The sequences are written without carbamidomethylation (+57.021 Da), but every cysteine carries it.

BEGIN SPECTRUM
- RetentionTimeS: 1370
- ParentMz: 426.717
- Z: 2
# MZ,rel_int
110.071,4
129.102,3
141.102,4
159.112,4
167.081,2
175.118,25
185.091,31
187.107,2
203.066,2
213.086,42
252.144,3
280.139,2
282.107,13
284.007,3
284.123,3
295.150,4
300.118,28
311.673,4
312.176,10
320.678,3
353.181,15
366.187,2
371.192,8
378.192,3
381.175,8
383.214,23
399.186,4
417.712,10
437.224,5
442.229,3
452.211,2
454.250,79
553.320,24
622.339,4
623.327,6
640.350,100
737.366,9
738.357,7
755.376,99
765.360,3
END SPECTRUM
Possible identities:
  PDSVAAHR - 0.99
Modified residues: none
Molecular formula: C35H57N13O12
Monoisotopic mass: 851.4250 Da
Matched intensity: 93%
Bond coverage: 7 of 7
Protein: Zinc finger protein 692 (ZNF692, Q9BU19)
Position in protein: 460-467
Protein's organism: Homo sapiens
Measured neutral mass: 851.419 Da
Peak assignments:
110.07	imm. H
159.11	internal SV-CO
175.12	y1
185.09	a2
187.11	internal SV
203.07	internal DS
213.09	b2
280.14	internal AAH
282.11	b3-H2O
295.15	y2-NH3
300.12	b3
311.67	y6-H2O++
312.18	y2
320.68	y6++
366.19	y3-NH3
371.19	a4
378.19	y7++
381.18	b4-H2O
383.21	y3
399.19	b4
417.71	precursor-H2O++
437.22	y4-NH3
452.21	b5-H2O
454.25	y4
553.32	y5
622.34	y6-H2O
623.33	y6-NH3
640.35	y6
737.37	y7-H2O
755.38	y7

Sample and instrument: Sample species: Homo sapiens. The proteins underwent trypsin digestion. Spectra were acquired by HCD fragmentation.